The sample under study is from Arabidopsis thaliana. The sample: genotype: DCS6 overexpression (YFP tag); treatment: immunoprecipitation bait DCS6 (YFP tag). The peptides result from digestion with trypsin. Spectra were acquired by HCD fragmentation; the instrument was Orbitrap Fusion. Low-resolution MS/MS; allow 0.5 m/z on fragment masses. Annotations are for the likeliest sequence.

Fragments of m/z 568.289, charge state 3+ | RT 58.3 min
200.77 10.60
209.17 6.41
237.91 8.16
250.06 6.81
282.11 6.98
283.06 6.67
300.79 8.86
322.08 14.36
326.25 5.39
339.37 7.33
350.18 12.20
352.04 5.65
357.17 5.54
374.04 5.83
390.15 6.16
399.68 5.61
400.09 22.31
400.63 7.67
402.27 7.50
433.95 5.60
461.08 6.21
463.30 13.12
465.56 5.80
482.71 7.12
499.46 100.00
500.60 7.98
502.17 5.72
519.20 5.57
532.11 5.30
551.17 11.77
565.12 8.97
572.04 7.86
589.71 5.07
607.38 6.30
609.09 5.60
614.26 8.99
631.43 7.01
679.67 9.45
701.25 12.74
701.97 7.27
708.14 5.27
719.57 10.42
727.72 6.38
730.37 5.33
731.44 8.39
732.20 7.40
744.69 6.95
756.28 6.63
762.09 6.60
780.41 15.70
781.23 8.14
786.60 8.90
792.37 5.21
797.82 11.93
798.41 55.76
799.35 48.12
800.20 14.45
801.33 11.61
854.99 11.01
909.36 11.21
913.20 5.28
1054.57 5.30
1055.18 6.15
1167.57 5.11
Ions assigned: y3 at 402.27; y5 at 614.26; y7 at 798.41; y7^2+ at 400.09; y10 at 1054.57; b2 at 350.18; b3 at 463.30; y7-H2O at 780.41; y8-NH3 at 909.36; b5-H2O at 631.43; a2 at 322.08; y9^2+ or y4 at 499.46; y6 or b13^2+ at 701.25; y7-H2O M+1 at 781.23
Putative IDs: {"YWLSVGAQPSDPVQR": 0.99}
Modified residues: none
Elemental formula: C77H115N21O23
Theoretical neutral mass: 1701.8475 Da
Matched intensity: 42%
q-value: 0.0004
Order not fixed by the main ion series: Y1-W2, S4-V5, G6-Q8, P9-S10, D11-P12, V13-R15